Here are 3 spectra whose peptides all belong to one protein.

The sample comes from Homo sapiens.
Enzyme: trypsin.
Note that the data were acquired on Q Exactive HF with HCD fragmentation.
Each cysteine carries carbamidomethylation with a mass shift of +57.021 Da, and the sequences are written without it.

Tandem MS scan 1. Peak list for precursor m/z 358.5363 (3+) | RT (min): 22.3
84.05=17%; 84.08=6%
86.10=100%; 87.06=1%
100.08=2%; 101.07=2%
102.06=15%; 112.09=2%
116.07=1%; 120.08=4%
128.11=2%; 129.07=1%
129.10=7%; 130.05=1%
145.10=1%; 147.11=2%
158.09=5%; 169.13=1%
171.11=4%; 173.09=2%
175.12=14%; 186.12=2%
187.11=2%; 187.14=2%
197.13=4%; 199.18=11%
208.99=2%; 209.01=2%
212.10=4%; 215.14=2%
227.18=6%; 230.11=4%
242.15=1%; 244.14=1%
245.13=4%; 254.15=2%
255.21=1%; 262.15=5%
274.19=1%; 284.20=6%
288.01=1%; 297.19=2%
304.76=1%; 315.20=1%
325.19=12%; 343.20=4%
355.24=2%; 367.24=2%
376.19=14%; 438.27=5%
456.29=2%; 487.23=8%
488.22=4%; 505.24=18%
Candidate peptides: {"ILGATIENSR": "secure"}
Peak assignments: y1+ at 175.12 | y2+ at 262.15 | y3+ at 376.19 | y4+ at 505.24 | b2+ at 227.18 | b3+ at 284.20 | b4+ at 355.24 | b5+ at 456.29 | y1-NH3+ at 158.09 | y2-H2O+ at 244.14 | y2-NH3+ at 245.13 | y4-H2O+ at 487.23 | b5-H2O+ at 438.27 | a2+ at 199.18 | internal GA-CO at 101.07 | internal GA at 129.07 | internal AT-CO at 145.10 | internal LG at 171.11 | internal AT at 173.09 | internal TI-CO at 187.14 | internal TI-H2O at 197.13 | internal GAT-H2O at 212.10 | internal TI at 215.14 | internal GAT at 230.11 | internal LGA at 242.15 | internal LGAT at 343.20 | E-H2O immonium at 84.05 | L/I immonium at 86.10 | N immonium at 87.06 | E immonium at 102.06 | R-NH3 immonium at 112.09

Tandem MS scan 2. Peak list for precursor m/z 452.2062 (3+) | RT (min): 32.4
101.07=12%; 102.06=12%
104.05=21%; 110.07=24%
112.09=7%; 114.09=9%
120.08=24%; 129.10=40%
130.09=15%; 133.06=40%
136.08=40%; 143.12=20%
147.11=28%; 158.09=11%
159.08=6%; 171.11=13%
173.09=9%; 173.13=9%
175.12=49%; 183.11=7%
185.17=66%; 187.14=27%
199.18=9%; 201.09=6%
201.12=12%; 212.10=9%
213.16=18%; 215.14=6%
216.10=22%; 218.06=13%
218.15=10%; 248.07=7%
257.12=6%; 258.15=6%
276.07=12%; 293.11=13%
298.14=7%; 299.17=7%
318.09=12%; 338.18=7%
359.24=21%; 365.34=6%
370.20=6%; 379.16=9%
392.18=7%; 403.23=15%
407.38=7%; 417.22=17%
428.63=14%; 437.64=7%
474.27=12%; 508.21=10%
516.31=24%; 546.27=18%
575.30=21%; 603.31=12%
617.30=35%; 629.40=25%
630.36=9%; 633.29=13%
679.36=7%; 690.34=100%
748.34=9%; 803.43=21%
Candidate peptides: {"SQYEVMAEQNR": "secure"}
Peak assignments: y1+ at 175.12 | y3+ at 417.22 | y4+ at 546.27 | y5+ at 617.30 | y6+ at 748.34 | b2+ at 216.10 | b3+ at 379.16 | b4+ at 508.21 | y1-NH3+ at 158.09 | internal YEV at 392.18 | Q immonium at 101.07 | E immonium at 102.06 | M immonium at 104.05 | R-NH3 immonium at 112.09 | Y immonium at 136.08
Likely interfering peptide: VLSEDAIR (2+, m/z 451.75): b2+ at 213.16 | y3+ at 359.24 | y4+ at 474.27 | y5+ at 603.31 | y6+ at 690.34 | y7+ at 803.43

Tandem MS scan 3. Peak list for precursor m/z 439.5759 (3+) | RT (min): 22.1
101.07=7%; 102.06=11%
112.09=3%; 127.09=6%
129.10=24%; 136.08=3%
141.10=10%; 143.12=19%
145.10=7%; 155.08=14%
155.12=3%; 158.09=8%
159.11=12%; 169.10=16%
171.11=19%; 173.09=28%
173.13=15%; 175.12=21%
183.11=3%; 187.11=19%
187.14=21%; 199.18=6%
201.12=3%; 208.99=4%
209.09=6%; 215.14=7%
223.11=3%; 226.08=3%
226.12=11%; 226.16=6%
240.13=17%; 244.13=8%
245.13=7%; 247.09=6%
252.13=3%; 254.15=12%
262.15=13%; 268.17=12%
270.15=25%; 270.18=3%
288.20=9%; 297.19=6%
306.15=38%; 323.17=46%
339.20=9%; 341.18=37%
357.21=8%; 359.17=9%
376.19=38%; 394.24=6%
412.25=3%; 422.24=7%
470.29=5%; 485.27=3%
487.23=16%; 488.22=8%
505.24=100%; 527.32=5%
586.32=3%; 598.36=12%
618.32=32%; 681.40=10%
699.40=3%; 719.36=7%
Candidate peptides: {"DKILGATIENSR": "secure"}
Peak assignments: y1+ at 175.12 | y2+ at 262.15 | y3+ at 376.19 | y4+ at 505.24 | y5+ at 618.32 | y6+ at 719.36 | b2+ at 244.13 | b3+ at 357.21 | b4+ at 470.29 | b5+ at 527.32 | b6+ at 598.36 | b7+ at 699.40 | y1-NH3+ at 158.09 | y2-NH3+ at 245.13 | y3-NH3+ at 359.17 | y4-H2O+ at 487.23 | b2-H2O+ at 226.12 | b3-H2O+ at 339.20 | b7-H2O+ at 681.40 | E immonium at 102.06 | R-NH3 immonium at 112.09

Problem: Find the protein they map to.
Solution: Keratin, type I cytoskeletal 19 (KRT19, P08727).

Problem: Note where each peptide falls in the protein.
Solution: DKILGATIENSR (139-150), ILGATIENSR (141-150), SQYEVMAEQNR (254-264).

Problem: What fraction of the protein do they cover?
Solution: The peptides cover 23 of the 400 residues, i.e. 6%.